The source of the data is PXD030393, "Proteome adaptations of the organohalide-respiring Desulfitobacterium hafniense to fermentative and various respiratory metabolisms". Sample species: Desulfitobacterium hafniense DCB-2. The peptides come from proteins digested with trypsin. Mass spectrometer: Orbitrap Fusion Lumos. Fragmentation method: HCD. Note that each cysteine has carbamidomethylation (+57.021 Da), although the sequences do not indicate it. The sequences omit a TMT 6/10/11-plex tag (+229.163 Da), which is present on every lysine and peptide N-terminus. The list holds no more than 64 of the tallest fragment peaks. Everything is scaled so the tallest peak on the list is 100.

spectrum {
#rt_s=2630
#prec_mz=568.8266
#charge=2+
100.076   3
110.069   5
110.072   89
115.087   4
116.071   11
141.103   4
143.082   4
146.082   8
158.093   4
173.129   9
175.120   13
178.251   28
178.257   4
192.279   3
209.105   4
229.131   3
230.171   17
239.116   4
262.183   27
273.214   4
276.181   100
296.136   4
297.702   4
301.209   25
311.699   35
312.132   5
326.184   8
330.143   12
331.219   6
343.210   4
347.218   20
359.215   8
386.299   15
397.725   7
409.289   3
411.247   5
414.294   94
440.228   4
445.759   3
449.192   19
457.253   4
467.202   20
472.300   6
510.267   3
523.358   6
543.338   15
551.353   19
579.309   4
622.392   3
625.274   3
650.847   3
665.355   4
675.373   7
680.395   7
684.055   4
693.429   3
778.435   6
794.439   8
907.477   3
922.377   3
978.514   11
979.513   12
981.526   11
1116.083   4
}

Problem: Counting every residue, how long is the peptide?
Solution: It has 8 residues.

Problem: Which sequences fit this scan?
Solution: ELAHNPAR [confident, 99%]

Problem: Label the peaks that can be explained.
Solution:
175.120,y1
343.210,y3
457.253,y4
229.131,y4 2+
665.355,y6
778.435,y7
359.215,b1
472.300,b2
543.338,b3
680.395,b4
794.439,b5
397.725,b5 2+
158.093,y1-NH3
326.184,y3-NH3
440.228,y4-NH3
331.219,a1
110.072,immonium H
230.171,intact tag

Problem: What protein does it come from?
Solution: Molybdopterin oxidoreductase (Dhaf_1628, B8FPE9), residues 514 to 521.

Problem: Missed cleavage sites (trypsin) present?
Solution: No.

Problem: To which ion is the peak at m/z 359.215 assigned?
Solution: The peak at m/z 359.215 is assigned to b1, which represents the first residue (E), charge 1+.

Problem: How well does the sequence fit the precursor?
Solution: We calculate m/z 568.8223, so the error is +7.5 ppm.